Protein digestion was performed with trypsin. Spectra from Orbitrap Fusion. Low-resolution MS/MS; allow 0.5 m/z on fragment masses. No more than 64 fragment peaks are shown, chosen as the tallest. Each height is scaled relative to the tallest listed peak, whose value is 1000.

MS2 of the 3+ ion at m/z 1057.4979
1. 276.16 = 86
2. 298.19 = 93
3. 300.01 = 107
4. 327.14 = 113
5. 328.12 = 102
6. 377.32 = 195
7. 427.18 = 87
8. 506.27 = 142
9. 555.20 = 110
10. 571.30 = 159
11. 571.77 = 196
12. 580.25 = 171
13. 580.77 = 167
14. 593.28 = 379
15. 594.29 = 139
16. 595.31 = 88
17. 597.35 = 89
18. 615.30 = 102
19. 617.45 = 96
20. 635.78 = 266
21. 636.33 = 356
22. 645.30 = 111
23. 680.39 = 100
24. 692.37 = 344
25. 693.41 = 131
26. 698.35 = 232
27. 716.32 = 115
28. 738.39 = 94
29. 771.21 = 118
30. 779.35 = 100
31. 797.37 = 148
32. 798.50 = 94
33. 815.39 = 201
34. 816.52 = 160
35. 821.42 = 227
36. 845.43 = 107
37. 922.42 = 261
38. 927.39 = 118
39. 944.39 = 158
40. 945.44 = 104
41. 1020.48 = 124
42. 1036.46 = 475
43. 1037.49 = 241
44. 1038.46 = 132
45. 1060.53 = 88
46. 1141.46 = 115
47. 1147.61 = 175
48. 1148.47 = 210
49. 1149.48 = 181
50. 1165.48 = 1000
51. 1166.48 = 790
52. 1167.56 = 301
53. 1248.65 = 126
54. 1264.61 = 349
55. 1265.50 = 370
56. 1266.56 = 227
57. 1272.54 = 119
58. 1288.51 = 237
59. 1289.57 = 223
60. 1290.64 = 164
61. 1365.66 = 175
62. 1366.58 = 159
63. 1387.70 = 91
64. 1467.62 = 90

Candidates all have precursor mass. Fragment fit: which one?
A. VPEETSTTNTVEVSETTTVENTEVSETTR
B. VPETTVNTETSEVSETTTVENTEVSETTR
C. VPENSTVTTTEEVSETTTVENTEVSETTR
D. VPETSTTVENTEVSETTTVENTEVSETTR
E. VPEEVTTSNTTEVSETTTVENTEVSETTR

D, that is, VPETSTTVENTEVSETTTVENTEVSETTR. Matched ions (b and y): 15 for A, 15 for B, 15 for C, 18 for D and 13 for E.

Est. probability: 0.99
Peak identities: y2 = 276.16, a3 = 298.19, y3 = 377.32, b4 = 427.18, y4 = 506.27, y5 = 593.28, y5 iso1 = 594.29, b6-H2O = 597.35, b6 = 615.30, y6 = 692.37, y6 iso1 = 693.41, b7-H2O = 698.35, b7 = 716.32, b8-H2O = 797.37, b8-H2O iso1 = 798.50, b8 = 815.39, y7 = 821.42, y8 = 922.42, b9 = 944.39, b9 iso1 = 945.44, y9 = 1036.46, y9 iso1 = 1037.49, b11-H2O = 1141.46, y10-NH3 = 1148.47, y10-NH3 iso1 = 1149.48, y10 = 1165.48, y10 iso1 = 1166.48, y11 = 1264.61, b12 = 1288.51, y12 = 1365.66, y12 iso1 = 1366.58, b13 = 1387.70